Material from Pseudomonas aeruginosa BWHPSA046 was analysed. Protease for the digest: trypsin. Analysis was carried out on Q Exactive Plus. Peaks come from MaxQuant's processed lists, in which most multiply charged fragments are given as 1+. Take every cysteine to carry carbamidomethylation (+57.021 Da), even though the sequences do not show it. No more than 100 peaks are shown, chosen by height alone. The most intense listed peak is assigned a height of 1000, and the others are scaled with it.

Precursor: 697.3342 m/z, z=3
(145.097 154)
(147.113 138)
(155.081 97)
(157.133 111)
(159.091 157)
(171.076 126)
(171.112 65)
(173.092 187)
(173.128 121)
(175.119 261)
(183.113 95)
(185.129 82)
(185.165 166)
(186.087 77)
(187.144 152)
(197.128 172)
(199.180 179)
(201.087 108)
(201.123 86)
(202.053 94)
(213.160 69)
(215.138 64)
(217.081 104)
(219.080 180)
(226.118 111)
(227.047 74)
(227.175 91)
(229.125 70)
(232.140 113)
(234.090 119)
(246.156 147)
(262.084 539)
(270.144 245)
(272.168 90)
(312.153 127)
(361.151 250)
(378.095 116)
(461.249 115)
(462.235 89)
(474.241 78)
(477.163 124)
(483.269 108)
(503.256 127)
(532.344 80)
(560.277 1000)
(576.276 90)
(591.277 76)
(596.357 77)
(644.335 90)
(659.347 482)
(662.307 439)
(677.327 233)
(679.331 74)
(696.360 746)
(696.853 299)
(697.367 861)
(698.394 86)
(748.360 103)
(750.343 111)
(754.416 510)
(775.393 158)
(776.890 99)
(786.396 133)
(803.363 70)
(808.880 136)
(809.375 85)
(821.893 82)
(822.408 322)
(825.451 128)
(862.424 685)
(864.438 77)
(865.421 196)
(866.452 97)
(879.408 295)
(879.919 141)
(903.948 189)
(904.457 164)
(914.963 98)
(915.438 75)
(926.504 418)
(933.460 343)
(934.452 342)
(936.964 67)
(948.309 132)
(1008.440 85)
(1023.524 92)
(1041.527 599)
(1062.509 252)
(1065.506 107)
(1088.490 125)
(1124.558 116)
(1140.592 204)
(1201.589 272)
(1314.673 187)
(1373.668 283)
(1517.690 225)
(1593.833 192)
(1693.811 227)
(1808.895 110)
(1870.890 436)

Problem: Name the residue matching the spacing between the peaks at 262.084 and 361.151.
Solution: gap=99.067; residue=valine (V); residue mass=99.068

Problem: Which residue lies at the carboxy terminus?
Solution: K, that is, lysine.

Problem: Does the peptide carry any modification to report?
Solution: Yes, it carries oxidation on M8.

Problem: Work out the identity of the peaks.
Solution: 147.113 = y1 +K, 145.097 = y3 2+ +AA, 483.269 = y5 +GH, 596.357 = y6 +L, 754.416 = y8 +GT, 825.451 = y9 +A, 926.504 = y10 +T, 1041.527 = y11 +D, 1140.592 = y12 +V, 1517.690 = y15 +DDM(+15.99), 808.880 = y16 2+ +V, 865.421 = y17 2+ +L, 914.963 = y18 2+ +V, 262.084 = b2 +TC, 361.151 = b3 +V, 474.241 = b4 +L, 803.363 = b7 +VDD, 201.123 = y2-NH3, 1023.524 = y11-H2O, 750.343 = y15-H2O 2+, 234.090 = a2, 378.095 = internal DDM(+15.99), 477.163 = internal VDDM(+15.99), 809.375 = y16 2+ M+1

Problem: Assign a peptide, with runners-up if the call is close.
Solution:
* TCVLVDDM(+15.99)VDTAGTLGHAAK - secure

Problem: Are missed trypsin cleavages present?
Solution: Zero.

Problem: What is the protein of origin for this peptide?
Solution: Ribose-phosphate pyrophosphokinase (prs, Q9HVC5), residues 214 to 233.